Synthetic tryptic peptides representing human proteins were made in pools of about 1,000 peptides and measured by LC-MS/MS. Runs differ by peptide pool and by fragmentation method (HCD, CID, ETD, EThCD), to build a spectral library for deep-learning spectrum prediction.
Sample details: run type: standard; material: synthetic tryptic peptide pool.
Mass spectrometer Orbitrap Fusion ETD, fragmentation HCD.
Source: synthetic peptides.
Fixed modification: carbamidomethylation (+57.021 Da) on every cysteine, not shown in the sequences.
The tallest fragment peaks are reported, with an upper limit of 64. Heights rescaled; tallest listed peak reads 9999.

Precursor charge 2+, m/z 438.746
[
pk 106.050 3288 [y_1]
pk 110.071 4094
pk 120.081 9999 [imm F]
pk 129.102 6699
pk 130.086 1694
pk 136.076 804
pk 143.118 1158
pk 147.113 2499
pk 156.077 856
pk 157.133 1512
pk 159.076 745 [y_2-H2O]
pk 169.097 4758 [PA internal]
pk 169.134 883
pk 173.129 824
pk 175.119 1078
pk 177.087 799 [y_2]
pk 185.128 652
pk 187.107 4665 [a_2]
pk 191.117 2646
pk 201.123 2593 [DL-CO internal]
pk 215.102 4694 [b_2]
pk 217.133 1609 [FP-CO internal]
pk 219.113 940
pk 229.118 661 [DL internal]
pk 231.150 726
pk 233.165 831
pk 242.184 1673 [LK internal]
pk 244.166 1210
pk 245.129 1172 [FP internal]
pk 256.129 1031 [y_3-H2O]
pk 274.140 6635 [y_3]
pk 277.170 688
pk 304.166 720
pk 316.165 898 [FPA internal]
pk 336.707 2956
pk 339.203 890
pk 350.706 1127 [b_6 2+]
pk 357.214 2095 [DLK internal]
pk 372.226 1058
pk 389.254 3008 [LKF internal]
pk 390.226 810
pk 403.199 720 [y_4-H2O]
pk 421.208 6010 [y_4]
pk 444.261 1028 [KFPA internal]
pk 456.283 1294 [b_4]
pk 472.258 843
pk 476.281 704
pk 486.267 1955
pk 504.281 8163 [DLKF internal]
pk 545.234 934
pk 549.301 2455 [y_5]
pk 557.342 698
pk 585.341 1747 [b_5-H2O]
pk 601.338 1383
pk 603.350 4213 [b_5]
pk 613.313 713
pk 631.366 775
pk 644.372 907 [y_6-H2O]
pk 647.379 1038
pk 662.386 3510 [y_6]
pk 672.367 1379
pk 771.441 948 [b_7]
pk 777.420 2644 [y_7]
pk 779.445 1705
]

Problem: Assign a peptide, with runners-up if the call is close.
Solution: VDLKFPAS
Probability: 0.99
Next best: none found

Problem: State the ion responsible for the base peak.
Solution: Ion imm F is the peak at m/z 120.081: the immonium ion of phenylalanine.